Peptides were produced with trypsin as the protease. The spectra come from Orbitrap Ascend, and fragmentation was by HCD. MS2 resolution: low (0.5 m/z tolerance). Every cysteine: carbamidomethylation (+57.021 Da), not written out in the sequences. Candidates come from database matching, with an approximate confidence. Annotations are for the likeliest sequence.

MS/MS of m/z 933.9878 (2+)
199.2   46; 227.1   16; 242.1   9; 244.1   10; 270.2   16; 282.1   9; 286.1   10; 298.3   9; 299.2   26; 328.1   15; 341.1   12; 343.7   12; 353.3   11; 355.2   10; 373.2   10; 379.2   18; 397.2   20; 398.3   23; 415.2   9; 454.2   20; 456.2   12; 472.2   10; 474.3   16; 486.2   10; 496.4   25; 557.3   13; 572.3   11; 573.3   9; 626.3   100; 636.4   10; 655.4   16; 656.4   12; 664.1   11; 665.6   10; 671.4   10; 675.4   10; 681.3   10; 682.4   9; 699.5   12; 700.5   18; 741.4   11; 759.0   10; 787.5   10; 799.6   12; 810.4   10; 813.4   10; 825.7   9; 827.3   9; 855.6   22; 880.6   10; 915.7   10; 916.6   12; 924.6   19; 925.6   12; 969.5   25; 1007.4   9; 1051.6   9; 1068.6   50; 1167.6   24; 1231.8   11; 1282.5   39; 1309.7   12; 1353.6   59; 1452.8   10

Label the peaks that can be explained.
a(2)+ 199.2
b(2)+ 227.1
y(2)+ 242.1
y(3)-NH3+ 282.1
y(3)+ 299.2
b(3)+ 328.1
b(4)-H2O+ 397.2
y(4)+ 398.3
b(4)+ 415.2
b(5)-H2O+ 496.4
a(6)+ 557.3
y(6)+ 626.3
b(7)+ 700.5
y(7)+ 741.4
b(8)+ 799.6
y(8)+ 855.6
b(9)-H2O+ 880.6
y(9)+ 969.5
y(10)-NH3+ 1051.6
y(10)+ 1068.6
y(11)+ 1167.6
y(12)+ 1282.5
y(13)+ 1353.6
y(14)+ 1452.8

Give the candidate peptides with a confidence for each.
LITSVADVVNNDPMVGSK[Label:13C(6)15N(2)]
Confidence: secure, 99%
Next best: nothing close

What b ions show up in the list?
b2, b3, b4, b7 and b8.

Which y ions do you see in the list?
y2, y3, y4, y6, y7, y8, y9, y10, y11, y12, y13 and y14.